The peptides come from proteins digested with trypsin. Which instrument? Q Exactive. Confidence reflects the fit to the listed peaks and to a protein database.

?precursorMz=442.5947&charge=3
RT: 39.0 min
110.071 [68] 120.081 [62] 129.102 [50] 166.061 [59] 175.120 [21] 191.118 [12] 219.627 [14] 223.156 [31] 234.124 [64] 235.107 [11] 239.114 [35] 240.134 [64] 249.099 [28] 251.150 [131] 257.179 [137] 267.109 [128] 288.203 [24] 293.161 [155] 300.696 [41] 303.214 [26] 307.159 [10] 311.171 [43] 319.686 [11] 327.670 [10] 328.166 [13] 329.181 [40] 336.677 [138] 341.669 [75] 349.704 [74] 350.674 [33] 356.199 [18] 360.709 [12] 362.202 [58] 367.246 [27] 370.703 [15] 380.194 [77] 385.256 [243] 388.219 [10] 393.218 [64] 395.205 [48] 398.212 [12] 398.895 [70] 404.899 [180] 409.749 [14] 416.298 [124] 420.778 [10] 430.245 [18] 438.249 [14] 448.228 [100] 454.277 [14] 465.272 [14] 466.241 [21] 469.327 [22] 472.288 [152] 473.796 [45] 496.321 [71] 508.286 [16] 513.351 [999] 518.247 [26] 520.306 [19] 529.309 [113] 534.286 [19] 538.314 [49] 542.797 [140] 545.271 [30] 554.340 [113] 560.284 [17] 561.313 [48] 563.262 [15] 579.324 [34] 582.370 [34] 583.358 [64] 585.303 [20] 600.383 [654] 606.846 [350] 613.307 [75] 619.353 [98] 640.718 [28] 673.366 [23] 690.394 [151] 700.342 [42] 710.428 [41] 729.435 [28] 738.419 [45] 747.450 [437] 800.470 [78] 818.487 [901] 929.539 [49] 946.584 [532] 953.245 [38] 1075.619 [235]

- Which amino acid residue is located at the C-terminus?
  That is lysine (K).

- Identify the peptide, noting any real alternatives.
  IHEKAFSPLRK
ID confidence: confident

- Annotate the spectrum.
  110.071 [H immonium], 120.081 [F immonium], 129.102 [y1-H2O+], 223.156 [a2+], 235.107 [internal FS], 239.114 [internal HE-CO], 249.099 [internal HE-H2O], 251.150 [b2+], 257.179 [y4++], 267.109 [internal HE], 300.696 [y5++], 303.214 [y2+], 311.171 [internal EKA-H2O], 329.181 [internal EKA], 367.246 [internal PLR], 380.194 [b3+], 395.205 [internal HEK], 398.212 [b7-H2O++], 404.899 [y10+++], 409.749 [y7++], 416.298 [y3+], 454.277 [internal SPLR], 466.241 [internal HEKA], 473.796 [y8++], 496.321 [y4-NH3+], 508.286 [b4+], 513.351 [y4+], 529.309 [y9-H2O++], 538.314 [y9++], 561.313 [b5-H2O+], 579.324 [b5+], 582.370 [y5-H2O+], 583.358 [y5-NH3+], 600.383 [y5+], 606.846 [y10++], 729.435 [y6-H2O+], 747.450 [y6+], 800.470 [y7-H2O+], 818.487 [y7+], 946.584 [y8+], 1075.619 [y9+]